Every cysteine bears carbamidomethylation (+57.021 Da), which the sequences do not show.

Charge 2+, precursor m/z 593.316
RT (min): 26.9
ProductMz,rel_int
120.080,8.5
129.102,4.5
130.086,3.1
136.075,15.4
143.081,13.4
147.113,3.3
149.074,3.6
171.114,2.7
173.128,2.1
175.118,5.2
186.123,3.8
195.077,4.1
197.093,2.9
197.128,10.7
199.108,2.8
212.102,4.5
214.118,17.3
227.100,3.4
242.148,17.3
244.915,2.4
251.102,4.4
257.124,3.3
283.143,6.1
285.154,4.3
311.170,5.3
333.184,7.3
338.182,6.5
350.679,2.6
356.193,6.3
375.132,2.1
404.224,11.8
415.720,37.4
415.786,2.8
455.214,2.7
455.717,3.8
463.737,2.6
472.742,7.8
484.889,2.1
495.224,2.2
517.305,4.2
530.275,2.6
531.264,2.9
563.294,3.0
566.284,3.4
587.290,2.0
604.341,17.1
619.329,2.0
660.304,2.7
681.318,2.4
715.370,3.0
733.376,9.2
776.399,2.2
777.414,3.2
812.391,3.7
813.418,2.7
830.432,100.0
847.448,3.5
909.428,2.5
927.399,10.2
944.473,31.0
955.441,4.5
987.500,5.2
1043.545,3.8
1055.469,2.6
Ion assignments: 175.118 is y1 +R; 333.184 is y3 +AS; 404.224 is y4 +A; 517.305 is y5 +I; 604.341 is y6 +S; 733.376 is y7 +E; 830.432 is y8 +P; 415.720 is y8 2+; 944.473 is y9 +N; 472.742 is y9 2+; 1043.545 is y10 +V; 143.081 is b2 +AA; 242.148 is b3 +V; 356.193 is b4 +N; 715.370 is y7-H2O; 813.418 is y8-NH3; 463.737 is y9-H2O 2+; 338.182 is b4-H2O; 171.114 is internal-AV; 186.123 is internal-VN-CO; 199.108 is internal-PE-CO; 212.102 is internal-NP; 214.118 is internal-VN; 227.100 is internal-PE; 285.154 is internal-AVN; 311.170 is internal-VNP
Plausible peptides:
1. AAVNPESIAASR (very high, 99%)
Mods: none | Molecular formula: C49H84N16O18 | Calculated mass: 1184.6149 Da | Explained intensity: 69% | Cleavages seen: 9 of 11 | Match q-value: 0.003 | Protein match: AT hook Transcription Factor family (attf-2, O17406) | Organism: Caenorhabditis elegans | Neutral mass: 1184.617 Da | Residues whose order the peaks leave open: A10-S11

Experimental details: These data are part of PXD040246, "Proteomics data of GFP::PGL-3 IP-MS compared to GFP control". Sample species: Caenorhabditis elegans. Conditions of this sample: material: embryos; treatment: heat stress (26 °C); extract: GFP-Trap immunoprecipitation. Peptides were generated by digestion with trypsin. Spectra were acquired by HCD fragmentation; the instrument was Orbitrap Exploris 480.